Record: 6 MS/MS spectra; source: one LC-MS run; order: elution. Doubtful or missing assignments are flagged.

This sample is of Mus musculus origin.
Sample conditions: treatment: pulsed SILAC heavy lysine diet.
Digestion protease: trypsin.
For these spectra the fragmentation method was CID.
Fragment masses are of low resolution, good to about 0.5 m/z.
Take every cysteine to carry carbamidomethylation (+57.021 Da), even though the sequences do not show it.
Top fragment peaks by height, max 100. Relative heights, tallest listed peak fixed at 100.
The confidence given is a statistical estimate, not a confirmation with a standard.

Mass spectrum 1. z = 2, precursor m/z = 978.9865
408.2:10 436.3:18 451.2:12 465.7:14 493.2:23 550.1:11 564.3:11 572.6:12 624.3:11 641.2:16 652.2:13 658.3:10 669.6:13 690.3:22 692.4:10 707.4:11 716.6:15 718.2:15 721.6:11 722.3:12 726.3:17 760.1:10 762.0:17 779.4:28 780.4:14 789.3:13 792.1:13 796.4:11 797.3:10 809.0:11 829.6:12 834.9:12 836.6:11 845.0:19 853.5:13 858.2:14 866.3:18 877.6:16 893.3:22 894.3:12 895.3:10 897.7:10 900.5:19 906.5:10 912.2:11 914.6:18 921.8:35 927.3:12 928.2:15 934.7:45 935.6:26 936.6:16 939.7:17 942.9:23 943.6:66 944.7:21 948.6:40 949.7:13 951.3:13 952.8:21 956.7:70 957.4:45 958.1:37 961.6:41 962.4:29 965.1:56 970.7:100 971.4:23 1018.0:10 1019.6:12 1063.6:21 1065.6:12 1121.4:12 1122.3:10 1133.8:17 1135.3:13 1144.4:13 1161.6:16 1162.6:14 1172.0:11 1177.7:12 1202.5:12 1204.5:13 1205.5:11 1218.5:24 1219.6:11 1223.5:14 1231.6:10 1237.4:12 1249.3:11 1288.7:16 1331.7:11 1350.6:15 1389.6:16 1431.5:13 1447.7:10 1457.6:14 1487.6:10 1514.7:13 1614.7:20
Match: unidentified

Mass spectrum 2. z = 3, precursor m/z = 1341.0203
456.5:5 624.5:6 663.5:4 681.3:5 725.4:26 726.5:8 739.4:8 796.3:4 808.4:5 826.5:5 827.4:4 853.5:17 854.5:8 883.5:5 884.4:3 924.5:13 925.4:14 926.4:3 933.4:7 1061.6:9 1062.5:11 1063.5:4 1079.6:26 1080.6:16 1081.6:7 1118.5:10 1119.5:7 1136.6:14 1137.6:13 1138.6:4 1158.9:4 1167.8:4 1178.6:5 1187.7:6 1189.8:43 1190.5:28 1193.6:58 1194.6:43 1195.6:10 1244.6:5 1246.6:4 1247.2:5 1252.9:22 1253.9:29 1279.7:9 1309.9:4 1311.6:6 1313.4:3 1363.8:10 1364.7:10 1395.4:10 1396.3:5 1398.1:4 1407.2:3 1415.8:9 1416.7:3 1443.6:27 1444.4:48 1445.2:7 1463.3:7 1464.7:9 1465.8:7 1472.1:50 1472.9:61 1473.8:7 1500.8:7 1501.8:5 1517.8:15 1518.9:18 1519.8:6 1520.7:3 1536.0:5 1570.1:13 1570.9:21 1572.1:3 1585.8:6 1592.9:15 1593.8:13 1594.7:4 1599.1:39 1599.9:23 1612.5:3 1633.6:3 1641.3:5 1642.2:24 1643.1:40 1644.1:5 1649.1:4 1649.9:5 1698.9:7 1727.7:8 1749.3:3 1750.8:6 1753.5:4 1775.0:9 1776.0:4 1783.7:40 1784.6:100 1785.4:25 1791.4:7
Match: unassigned

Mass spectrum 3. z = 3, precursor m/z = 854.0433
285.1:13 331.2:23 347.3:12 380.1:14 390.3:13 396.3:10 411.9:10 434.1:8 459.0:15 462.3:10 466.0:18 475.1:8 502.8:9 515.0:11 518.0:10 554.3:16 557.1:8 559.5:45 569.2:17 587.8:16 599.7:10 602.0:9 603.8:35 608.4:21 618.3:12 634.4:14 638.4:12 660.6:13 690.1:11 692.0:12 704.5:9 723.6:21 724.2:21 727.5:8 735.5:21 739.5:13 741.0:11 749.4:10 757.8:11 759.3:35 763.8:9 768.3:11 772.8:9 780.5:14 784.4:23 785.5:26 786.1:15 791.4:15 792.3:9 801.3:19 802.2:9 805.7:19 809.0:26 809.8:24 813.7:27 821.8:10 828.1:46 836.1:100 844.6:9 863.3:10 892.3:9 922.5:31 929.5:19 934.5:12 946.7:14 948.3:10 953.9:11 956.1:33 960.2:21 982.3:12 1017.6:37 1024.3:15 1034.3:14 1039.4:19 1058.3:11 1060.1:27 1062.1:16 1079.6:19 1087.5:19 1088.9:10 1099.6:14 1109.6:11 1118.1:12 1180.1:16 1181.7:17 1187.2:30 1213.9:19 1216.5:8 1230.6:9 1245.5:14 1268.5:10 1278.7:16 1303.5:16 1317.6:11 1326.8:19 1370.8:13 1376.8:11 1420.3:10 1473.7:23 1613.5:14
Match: no confident match

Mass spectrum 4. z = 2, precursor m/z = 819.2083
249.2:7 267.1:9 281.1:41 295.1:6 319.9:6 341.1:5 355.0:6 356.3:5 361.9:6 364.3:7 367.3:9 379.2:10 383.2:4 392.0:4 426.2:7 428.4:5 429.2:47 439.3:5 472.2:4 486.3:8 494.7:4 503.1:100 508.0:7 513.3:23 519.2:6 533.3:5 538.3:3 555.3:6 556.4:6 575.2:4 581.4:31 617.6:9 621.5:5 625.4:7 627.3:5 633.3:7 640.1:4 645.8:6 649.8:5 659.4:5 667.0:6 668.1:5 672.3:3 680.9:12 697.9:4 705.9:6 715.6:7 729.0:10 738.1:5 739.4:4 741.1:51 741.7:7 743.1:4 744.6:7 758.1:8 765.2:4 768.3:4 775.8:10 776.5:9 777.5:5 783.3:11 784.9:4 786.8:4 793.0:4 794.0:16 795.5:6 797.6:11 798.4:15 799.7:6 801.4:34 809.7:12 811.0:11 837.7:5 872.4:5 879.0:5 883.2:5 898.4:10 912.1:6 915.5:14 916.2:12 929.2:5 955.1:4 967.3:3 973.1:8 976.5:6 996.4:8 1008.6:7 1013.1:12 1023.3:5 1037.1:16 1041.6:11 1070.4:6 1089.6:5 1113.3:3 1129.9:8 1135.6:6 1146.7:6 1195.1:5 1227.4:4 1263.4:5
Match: unknown

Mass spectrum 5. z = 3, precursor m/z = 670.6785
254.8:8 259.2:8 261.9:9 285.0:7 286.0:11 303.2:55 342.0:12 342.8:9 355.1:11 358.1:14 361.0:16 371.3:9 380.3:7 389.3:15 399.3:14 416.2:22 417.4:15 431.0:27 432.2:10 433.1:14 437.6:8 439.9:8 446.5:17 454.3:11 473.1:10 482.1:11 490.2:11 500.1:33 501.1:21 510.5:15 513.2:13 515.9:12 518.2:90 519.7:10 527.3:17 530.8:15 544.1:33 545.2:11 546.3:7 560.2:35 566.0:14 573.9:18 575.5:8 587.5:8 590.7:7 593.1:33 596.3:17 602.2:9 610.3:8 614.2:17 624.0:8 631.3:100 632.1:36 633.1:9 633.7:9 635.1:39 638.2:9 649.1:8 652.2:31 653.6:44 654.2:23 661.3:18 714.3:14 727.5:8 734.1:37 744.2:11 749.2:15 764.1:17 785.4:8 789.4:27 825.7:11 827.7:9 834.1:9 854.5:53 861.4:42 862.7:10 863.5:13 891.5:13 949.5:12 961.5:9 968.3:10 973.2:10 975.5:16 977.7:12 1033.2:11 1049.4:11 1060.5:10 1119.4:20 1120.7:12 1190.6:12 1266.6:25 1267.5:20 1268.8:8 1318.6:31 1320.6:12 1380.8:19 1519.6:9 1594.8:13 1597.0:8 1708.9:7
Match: TSSLEPVFEEFISQLQR (secure)
Elemental formula: C90H140N22O30
Precursor error: +1.5 ppm
Fragment annotation: [(285.0, "y2-H2O"), (303.2, "y2"), (389.3, "b4"), (416.2, "y3"), (490.2, "a5"), (500.1, "b5-H2O"), (518.2, "b5"), (527.3, "y4-NH3"), (544.1, "y4"), (545.2, "y4 isotope"), (560.2, "b10++"), (575.5, "y9++"), (614.2, "y5-NH3"), (631.3, "y5"), (632.1, "y5 isotope"), (633.7, "b11++"), (649.1, "y10++"), (714.3, "b7"), (727.5, "y6-NH3"), (734.1, "b13++"), (744.2, "y6"), (854.5, "b15++"), (861.4, "b8"), (891.5, "y7"), (1119.4, "b10"), (1266.6, "b11"), (1267.5, "b11 isotope"), (1594.8, "b14")]

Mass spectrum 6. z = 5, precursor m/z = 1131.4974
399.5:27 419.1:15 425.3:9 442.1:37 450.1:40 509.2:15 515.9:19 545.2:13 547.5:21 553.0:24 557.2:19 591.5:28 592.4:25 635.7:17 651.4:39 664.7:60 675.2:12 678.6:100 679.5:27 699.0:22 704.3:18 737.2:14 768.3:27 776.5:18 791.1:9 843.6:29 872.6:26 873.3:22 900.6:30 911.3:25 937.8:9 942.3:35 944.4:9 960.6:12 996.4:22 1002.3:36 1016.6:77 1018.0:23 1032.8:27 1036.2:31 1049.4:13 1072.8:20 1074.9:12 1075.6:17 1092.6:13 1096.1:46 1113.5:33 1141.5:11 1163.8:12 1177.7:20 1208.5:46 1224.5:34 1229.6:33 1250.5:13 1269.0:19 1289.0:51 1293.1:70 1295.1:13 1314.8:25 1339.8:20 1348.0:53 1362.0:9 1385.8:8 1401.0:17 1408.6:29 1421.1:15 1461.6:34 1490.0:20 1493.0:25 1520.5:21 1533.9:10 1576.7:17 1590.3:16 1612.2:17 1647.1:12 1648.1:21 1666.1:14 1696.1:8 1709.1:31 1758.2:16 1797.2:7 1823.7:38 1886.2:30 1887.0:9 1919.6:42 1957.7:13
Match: no confident match